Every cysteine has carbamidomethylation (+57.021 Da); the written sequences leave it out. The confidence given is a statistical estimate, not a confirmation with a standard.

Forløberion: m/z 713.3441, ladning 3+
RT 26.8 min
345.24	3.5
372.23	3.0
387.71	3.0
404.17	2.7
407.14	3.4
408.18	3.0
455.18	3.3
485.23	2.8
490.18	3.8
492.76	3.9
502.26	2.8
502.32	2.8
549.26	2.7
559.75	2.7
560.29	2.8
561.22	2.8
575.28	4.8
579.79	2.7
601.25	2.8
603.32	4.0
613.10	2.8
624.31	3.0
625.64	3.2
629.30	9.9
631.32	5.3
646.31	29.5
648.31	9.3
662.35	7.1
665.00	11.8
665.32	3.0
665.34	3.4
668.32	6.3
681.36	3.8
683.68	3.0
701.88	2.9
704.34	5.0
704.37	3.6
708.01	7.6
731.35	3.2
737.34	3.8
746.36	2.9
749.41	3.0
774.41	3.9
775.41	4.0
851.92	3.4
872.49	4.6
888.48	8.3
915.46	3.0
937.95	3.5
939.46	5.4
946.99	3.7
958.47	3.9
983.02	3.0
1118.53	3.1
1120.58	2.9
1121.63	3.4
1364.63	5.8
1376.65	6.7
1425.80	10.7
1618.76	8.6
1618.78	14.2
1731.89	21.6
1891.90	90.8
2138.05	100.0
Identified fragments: 387.71 y6++, 502.26 b4-H2O, 549.26 y4, 624.31 y10++, 646.31 y5, 774.41 y6, 775.41 y6 isotope, 937.95 y15-NH3++, 1364.63 b11, 1376.65 y11, 1618.76 y13, 1731.89 y14, 1891.90 y15, 2138.05 precursor
Sequences that fit:
#1 FVCLNKEECAIKPQNCK - 99%
Modifications: only the fixed ones
Elemental formula: C90H148N26O28S3
Mass error: -0.6 ppm
Matched intensity: 56%
Backbone bonds with an ion: 8 of 16
Residues the ladder does not order: F1-V2, N5-K6, E8-I11, Q14-K17

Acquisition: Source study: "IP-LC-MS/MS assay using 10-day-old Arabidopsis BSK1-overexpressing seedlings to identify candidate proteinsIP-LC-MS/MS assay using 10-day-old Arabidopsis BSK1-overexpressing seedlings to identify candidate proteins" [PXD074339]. The biological source of the sample is Arabidopsis thaliana. Sample conditions: material: seedlings; time: 10 days; extract: anti-GFP immunoprecipitation. The proteins were cleaved with trypsin. Fragment spectra were generated by CID and measured on timsTOF Pro.